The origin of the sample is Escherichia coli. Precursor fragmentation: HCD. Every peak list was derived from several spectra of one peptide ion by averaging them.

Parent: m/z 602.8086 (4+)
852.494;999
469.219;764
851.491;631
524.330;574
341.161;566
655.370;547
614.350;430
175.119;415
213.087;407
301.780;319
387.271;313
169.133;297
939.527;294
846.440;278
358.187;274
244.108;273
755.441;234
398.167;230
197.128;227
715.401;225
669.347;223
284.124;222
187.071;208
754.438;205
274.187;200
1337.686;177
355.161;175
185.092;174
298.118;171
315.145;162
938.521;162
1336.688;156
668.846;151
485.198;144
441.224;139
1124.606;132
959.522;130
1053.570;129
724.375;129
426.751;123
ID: DALNNVHITDEQVLMTPEQLK
Reliability: 90%
PTMs: none
Formula: C103H170N28O36S
Monoisotopic mass: 2407.2053 Da
Explained intensity: 11%
Bond coverage: 5 of 20
Protein match: Phospho-2-dehydro-3-deoxyheptonate aldolase, Tyr-sensitive (aroF, P00888)
Organism: Escherichia coli
Residues whose order the peaks leave open: D1-A2, L3-V13, P17-K21
Marked peaks:
  614.350 y5
  715.401 y6
  846.440 y7
  959.522 y8
  187.071 b2